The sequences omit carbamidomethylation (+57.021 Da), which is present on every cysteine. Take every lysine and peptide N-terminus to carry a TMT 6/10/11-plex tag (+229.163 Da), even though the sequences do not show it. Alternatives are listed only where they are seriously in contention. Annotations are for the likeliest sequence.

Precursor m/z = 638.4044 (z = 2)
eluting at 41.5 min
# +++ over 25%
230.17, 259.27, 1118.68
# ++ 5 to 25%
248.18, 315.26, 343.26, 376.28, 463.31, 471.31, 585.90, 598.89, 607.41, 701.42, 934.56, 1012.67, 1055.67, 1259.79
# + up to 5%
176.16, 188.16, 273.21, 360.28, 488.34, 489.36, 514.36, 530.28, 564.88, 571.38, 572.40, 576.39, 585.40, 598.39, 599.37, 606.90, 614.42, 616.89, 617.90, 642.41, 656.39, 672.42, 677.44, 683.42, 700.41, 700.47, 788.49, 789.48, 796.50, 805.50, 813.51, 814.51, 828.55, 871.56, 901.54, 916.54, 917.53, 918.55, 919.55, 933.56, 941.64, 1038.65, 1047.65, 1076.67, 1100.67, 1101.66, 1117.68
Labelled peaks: 230.17 [intact tag] | 315.26 [a1] | 343.26 [b1] | 376.28 [y1] | 463.31 [y2] | 471.31 [b2] | 571.38 [a3] | 576.39 [y3] | 599.37 [b3] | 677.44 [y4] | 805.50 [y5] | 813.51 [b5] | 916.54 [y6-17] | 933.56 [y6]
ID: LQQTISK (confidence 99%)
Elemental formula: C51[13C]8H104N12[15N]2O16; Precursor mass error: -1.7 ppm; Share of listed intensity explained: 27%; Protein match: Signal recognition particle protein (ffh, P37105); Protein's organism: Bacillus subtilis; Neutral mass: 1274.794 Da

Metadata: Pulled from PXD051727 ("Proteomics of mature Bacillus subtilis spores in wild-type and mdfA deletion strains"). Species of origin: Bacillus subtilis PY79. Conditions of this sample: strain: PY79; material: mature spores; extract: high pH reversed-phase peptide fraction; fraction: 6. Digested with trypsin. These spectra were measured on Orbitrap Fusion.